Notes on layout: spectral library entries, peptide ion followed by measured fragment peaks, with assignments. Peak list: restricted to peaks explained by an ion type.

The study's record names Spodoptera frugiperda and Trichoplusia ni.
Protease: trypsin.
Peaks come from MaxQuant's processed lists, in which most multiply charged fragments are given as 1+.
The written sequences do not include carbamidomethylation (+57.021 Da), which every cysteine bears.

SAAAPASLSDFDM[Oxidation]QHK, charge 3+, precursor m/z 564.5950
m=1391.627 i=100 = y12
m=159.077 i=66 = b2
m=230.113 i=63 = b3
m=1023.421 i=59 = y8
m=131.082 i=51 = a2
m=1223.538 i=38 = y10
m=169.098 i=26 = int(AP)
m=936.389 i=26 = y7
m=256.129 i=23 = int(PAS)
m=959.419 i=19 = y8-CH4SO
m=1294.578 i=18 = y11
m=1136.504 i=17 = y9
m=141.102 i=17 = int(AP-CO)
m=147.113 i=14 = y1
m=129.102 i=11 = y1-H2O
m=238.117 i=10 = int(PAS-H2O)
m=240.134 i=6 = int(AAP)
m=872.391 i=5 = y7-CH4SO
m=301.150 i=5 = b4
m=821.365 i=5 = y6
m=284.172 i=4 = y2
m=687.310 i=4 = y12-H2O 2+
m=1159.546 i=4 = y10-CH4SO
m=369.211 i=4 = int(PASL)
m=311.172 i=4 = int(AAAP)
m=120.081 i=4 = imm(F)
m=130.086 i=4 = y1-NH3
Confidence in the match: high, 99%